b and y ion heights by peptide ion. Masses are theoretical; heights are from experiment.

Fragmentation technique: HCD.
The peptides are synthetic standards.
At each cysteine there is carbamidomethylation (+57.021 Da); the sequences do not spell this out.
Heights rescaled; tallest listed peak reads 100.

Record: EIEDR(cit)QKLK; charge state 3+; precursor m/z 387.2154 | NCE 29
{147.113, 100} y1+
{243.134, 8} b2+
{258.679, 6} y4++
{260.197, 65} y2+
{337.221, 16} y5++
{388.292, 48} y3+
{394.735, 42} y6++
{459.256, 48} y7++
{516.350, 86} y4+
{673.436, 3} y5+
{788.462, 5} y6+

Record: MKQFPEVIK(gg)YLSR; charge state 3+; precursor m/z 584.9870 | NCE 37
{175.119, 16} y1+
{260.143, 13} b2+
{262.151, 25} y2+
{375.235, 30} y3+
{381.186, 2} b6++
{388.201, 17} b3+
{390.722, 6} y5++
{447.264, 7} y6++
{535.270, 17} b4+
{538.298, 100} y4+
{609.846, 12} y9++
{683.380, 2} y10++
{761.365, 14} b6+
{780.436, 94} y5+
{860.433, 13} b7+
{893.520, 50} y6+
{973.518, 3} b8+
{992.589, 23} y7+
{1121.631, 12} y8+
{1218.684, 23} y9+
{1365.753, 3} y10+

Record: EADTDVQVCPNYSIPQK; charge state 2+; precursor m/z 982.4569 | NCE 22
{147.113, 2} y1+
{316.114, 1} b3+
{372.224, 100} y3+
{417.162, 3} b4+
{485.308, 5} y4+
{532.189, 10} b5+
{572.340, 8} y5+
{631.257, 23} b6+
{667.332, 2} y11++
{759.316, 14} b7+
{824.904, 2} y14++
{849.446, 1} y7+
{858.384, 30} b8+
{946.499, 35} y8+
{1018.415, 14} b9+
{1106.530, 58} y9+
{1205.598, 21} y10+
{1333.657, 26} y11+
{1392.574, 5} b12+
{1432.725, 7} y12+
{1479.606, 2} b13+
{1547.752, 4} y13+
{1592.690, 15} b14+

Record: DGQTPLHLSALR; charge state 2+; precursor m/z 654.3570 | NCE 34
{173.056, 15} b2+
{175.119, 27} y1+
{288.203, 5} y2+
{301.114, 38} b3+
{348.711, 34} y6++
{359.240, 5} y3+
{402.162, 21} b4+
{405.253, 7} y7++
{446.272, 30} y4+
{453.780, 51} y8++
{499.215, 2} b5+
{504.303, 23} y9++
{559.356, 37} y5+
{568.333, 1} y10++
{596.844, 14} y11++
{612.299, 2} b6+
{696.415, 40} y6+
{749.358, 4} b7+
{809.499, 12} y7+
{862.442, 3} b8+
{906.552, 100} y8+
{1007.600, 15} y9+

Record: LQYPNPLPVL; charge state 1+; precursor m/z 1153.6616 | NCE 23
{328.223, 6} y3+
{405.213, 6} b3+
{538.360, 23} y5+
{616.309, 10} b5+
{652.403, 1} y6+
{713.362, 4} b6+
{749.456, 72} y7+
{826.446, 100} b7+
{912.519, 34} y8+
{923.499, 2} b8+
{1022.567, 27} b9+
{1040.578, 1} y9+

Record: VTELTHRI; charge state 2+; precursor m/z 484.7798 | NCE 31
{132.102, 4} y1+
{201.123, 27} b2+
{263.658, 6} y4++
{288.203, 9} y2+
{320.200, 11} y5++
{330.166, 8} b3+
{384.722, 11} y6++
{419.233, 35} b7++
{425.262, 34} y3+
{435.246, 55} y7++
{526.310, 85} y4+
{639.394, 82} y5+
{768.436, 100} y6+
{869.484, 60} y7+

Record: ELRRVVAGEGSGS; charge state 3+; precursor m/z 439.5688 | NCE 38
{106.050, 100} y1+
{163.071, 37} y2+
{278.172, 12} b4++
{327.706, 3} b5++
{377.240, 6} b6++
{412.759, 6} b7++
{441.269, 54} b8++
{505.791, 67} b9++
{534.301, 51} b10++
{577.817, 18} b11++
{606.328, 11} b12++

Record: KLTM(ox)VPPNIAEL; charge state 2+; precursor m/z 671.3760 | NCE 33
{132.102, 25} y1+
{242.186, 6} b2+
{261.145, 11} y2+
{332.182, 6} y3+
{343.234, 3} b3+
{343.699, 17} b6++
{392.225, 8} b7++
{449.247, 25} b8++
{490.269, 6} b4+
{505.789, 42} b9++
{541.307, 8} b10++
{589.338, 72} b5+
{656.361, 3} y6+
{686.391, 11} b6+
{753.414, 42} y7+
{897.486, 100} b8+
{1010.570, 17} b9+
{1081.607, 14} b10+
{1210.650, 3} b11+

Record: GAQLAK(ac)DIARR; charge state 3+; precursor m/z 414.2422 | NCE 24
{129.066, 13} b2+
{175.119, 3} y1+
{257.124, 10} b3+
{258.174, 7} y4++
{315.688, 4} y5++
{370.208, 1} b4+
{400.741, 12} y6++
{436.259, 67} y7++
{492.801, 100} y8++
{515.341, 2} y4+
{556.830, 64} y9++

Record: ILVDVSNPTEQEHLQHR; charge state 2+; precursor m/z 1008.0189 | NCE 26
{175.119, 29} y1+
{227.175, 29} b2+
{312.178, 29} y2+
{440.236, 43} y3+
{441.271, 29} b4+
{540.339, 14} b5+
{553.320, 14} y4+
{637.815, 14} y10++
{690.379, 29} y5+
{738.353, 29} y12++
{787.887, 57} y13++
{845.401, 29} y14++
{894.935, 43} y15++
{947.481, 29} y7+
{951.477, 14} y16++
{1274.624, 100} y10+
{1388.667, 29} y11+
{1475.699, 57} y12+
{1575.801, 14} b14+

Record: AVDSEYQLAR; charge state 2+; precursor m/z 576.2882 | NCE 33
{171.113, 20} b2+
{175.119, 9} y1+
{246.156, 6} y2+
{286.140, 9} b3+
{359.240, 7} y3+
{373.172, 2} b4+
{487.299, 11} y4+
{650.362, 34} y5+
{779.405, 15} y6+
{866.437, 36} y7+
{981.464, 100} y8+
{1080.532, 2} y9+

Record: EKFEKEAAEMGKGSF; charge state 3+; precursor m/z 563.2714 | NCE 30
{104.051, 10} imm M
{166.086, 68} y1+
{253.118, 15} y2+
{258.145, 13} b2+
{310.140, 5} y3+
{313.652, 12} y6++
{396.200, 2} b6++
{405.213, 18} b3+
{431.719, 5} b7++
{438.235, 15} y4+
{467.237, 7} b8++
{495.256, 100} y5+
{531.759, 6} b9++
{534.256, 19} b4+
{577.779, 36} y11++
{597.279, 2} b10++
{625.790, 2} b11++
{626.297, 98} y6+
{642.300, 25} y12++
{662.351, 5} b5+
{689.837, 2} b12++
{715.835, 89} y13++
{718.348, 2} b13++
{755.339, 51} y7+
{761.864, 8} b14++
{779.882, 4} y14++
{791.393, 4} b6+
{826.376, 32} y8+
{862.430, 4} b7+
{897.413, 18} y9+
{933.468, 5} b8+
{1026.456, 11} y10+
{1062.510, 5} b9+
{1154.551, 2} y11+

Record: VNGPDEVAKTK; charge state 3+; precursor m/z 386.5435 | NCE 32
{147.113, 58} y1+
{214.119, 22} b2+
{224.150, 5} y4++
{248.160, 85} y2+
{271.140, 10} b3+
{376.255, 53} y3+
{395.719, 9} y7++
{444.245, 72} y8++
{447.293, 100} y4+
{472.756, 30} y9++
{546.361, 72} y5+
{675.404, 60} y6+
{790.430, 92} y7+
{887.483, 15} y8+